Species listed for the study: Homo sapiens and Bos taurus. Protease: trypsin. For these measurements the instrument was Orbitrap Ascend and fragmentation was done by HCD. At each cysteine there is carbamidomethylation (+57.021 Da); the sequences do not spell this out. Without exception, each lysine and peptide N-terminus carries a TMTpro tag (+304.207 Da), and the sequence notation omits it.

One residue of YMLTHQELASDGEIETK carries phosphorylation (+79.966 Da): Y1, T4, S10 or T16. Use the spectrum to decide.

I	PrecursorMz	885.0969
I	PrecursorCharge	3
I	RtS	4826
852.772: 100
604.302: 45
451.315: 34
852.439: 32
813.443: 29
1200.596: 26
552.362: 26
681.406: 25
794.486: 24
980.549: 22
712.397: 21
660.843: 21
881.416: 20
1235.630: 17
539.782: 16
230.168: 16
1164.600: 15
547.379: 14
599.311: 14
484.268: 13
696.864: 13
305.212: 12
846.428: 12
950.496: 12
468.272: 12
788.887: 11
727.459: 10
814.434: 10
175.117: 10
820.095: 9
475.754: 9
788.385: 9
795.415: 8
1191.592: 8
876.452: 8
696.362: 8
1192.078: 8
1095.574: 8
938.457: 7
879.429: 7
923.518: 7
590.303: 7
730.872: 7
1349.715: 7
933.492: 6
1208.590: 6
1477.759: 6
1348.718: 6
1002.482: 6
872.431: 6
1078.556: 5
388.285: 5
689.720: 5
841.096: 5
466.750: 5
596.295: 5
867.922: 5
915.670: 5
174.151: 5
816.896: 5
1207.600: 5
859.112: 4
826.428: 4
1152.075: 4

Fits S10, not T4: b7(2+) at 604.302, b8(2+) at 660.843 and b4 at 813.443. Placement on S10 fits y2 at 552.362, y3 at 681.406 and y4 at 794.486; placement on T16 does not. Looking at b7(2+) at 604.302, b3 at 712.397 and b4 at 813.443, the match is with S10, not with Y1. The modified residue is S10: YMLTHQELAS(ph)DGEIETK.

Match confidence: 99%
Fragment assignments: tag ion 305.212, y1 451.315, b5-18(2+) 466.750, b1 468.272, b5(2+) 475.754, b6(2+) 539.782, y2 552.362, b2 599.311, b7(2+) 604.302, b8(2+) 660.843, y3 681.406, b9(2+) 696.362, b9(2+) M+1 696.864, b3 712.397, b10-98(2+) 730.872, y4 794.486, b4 813.443, b12-98(2+) 816.896, p-98(3+) 852.439, p-17(3+) 879.429, b13-98(2+) 881.416, b5 950.496, y6 980.549, b15-98(2+) 1002.482, b6 1078.556, y7 1095.574, y8-98 1164.600, b7 1207.600, y9-98 1235.630, y10-98 1348.718, y10-98 M+1 1349.715, y11-98 1477.759